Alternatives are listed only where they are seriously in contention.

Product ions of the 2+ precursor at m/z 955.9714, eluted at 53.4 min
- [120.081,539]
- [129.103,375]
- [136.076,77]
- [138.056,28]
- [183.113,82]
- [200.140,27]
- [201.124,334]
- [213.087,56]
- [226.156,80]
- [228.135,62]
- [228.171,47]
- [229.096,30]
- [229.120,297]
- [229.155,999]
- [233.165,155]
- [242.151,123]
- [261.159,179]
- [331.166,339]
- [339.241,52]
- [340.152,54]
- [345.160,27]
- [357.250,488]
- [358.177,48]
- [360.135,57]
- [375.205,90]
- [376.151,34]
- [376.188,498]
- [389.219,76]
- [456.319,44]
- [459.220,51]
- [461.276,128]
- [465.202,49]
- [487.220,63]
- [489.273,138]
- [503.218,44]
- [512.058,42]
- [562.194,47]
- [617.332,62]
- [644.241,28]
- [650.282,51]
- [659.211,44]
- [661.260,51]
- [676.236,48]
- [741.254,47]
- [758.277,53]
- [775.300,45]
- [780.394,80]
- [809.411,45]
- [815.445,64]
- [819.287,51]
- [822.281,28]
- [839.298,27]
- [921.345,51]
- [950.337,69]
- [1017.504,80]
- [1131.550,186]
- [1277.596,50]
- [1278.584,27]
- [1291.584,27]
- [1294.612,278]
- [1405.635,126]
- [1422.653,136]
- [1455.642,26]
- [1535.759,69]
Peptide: N[Deamidated]LFLQYNSDNNMVKPL
Est. probability: 0.99
Formula: C85H131N21O27S
Monoisotopic mass: 1909.9244 Da
Error: +2.0 ppm
Matched intensity: 70%
Backbone bonds with an ion: 10 of 15
From protein: Retinoic acid early transcript 1E (RAET1E, Q8TD07)
Position in protein: 59-74
Order not fixed by the main ion series: N1-L2, S8-D9, N10-M12, P15-L16
Labelled peaks:
- [120.081,539] imm. F
- [129.103,375] none
- [136.076,77] imm. Y
- [138.056,28] none
- [183.113,82] none
- [200.140,27] none
- [201.124,334] a2
- [213.087,56] none
- [226.156,80] internal KP
- [228.135,62] none
- [228.171,47] internal VK
- [229.096,30] none
- [229.120,297] b2
- [229.155,999] y2
- [233.165,155] internal LF-CO
- [242.151,123] internal LQ
- [261.159,179] internal LF
- [331.166,339] none
- [339.241,52] y3-H2O
- [340.152,54] none
- [345.160,27] internal NMV
- [357.250,488] y3
- [358.177,48] b3-H2O
- [360.135,57] internal NNM
- [375.205,90] none
- [376.151,34] none
- [376.188,498] b3
- [389.219,76] internal FLQ
- [456.319,44] y4
- [459.220,51] none
- [461.276,128] a4
- [465.202,49] none
- [487.220,63] none
- [489.273,138] b4
- [503.218,44] none
- [512.058,42] none
- [562.194,47] none
- [617.332,62] b5
- [644.241,28] none
- [650.282,51] none
- [659.211,44] none
- [661.260,51] none
- [676.236,48] none
- [741.254,47] none
- [758.277,53] none
- [775.300,45] none
- [780.394,80] b6
- [809.411,45] none
- [815.445,64] y7
- [819.287,51] none
- [822.281,28] none
- [839.298,27] none
- [921.345,51] none
- [950.337,69] none
- [1017.504,80] y9
- [1131.550,186] y10
- [1277.596,50] y11-NH3
- [1278.584,27] none
- [1291.584,27] none
- [1294.612,278] y11
- [1405.635,126] y12-NH3
- [1422.653,136] none
- [1455.642,26] none
- [1535.759,69] y13

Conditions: This sample is of Homo sapiens origin. Fragmentation technique: HCD.